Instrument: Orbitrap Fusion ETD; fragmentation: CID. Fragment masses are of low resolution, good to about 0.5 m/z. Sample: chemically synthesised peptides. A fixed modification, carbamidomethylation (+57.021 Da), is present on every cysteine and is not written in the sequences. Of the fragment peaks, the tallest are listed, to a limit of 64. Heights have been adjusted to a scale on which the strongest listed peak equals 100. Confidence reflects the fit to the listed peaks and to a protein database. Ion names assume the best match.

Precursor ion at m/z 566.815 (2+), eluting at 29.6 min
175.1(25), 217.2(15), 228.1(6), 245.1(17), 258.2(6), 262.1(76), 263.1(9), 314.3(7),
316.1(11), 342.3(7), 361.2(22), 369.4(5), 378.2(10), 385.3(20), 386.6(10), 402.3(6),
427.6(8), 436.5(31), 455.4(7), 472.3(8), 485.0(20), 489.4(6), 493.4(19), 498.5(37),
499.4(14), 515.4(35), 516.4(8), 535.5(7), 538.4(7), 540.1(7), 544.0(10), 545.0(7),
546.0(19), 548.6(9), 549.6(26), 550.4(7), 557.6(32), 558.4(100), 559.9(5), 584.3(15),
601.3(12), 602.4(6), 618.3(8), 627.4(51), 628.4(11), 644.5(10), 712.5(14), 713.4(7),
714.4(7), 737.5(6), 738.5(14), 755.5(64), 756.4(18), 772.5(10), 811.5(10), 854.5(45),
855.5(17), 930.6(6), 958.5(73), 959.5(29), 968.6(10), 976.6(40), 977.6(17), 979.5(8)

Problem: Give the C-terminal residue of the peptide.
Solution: R = arginine.

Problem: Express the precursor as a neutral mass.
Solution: It comes to 1131.615 Da, via (m/z − 1.00728) × 2.

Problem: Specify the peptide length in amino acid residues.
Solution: 9 residues in total.

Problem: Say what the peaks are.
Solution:
262.1	b2+
958.5	b8+
755.5	y6-NH3+
627.4	y5-NH3+
854.5	y7-NH3+
515.4	y4+
557.6	parent-H2O++
436.5	y7++
959.5	b8+ isotope
175.1	y1+
361.2	b3+
385.3	y3-NH3+
493.4	y8++
756.4	y6-NH3+ isotope
855.5	y7-NH3+ isotope
245.1	b2-NH3+
601.3	b5-NH3+
628.4	y5-NH3+ isotope
772.5	y6+
644.5	y5+
968.6	y8-NH3+
516.4	y4+ isotope
472.3	b4-NH3+
618.3	b5+
314.3	y2-NH3+
714.4	b6-NH3+
402.3	y3+
489.4	b4+
258.2	y4++
930.6	a8+
602.4	b5-NH3+ isotope

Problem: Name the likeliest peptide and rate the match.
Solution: FNVQELARR
P(correct): 99%

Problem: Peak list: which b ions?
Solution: b2, b3, b4, b5 and b8.

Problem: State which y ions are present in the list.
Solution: y1, y3, y4, y5, y6, y7 and y8.

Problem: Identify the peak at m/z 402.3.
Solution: The signal at m/z 402.3 corresponds to y3+, namely the last 3 residues (ARR), charge 1+.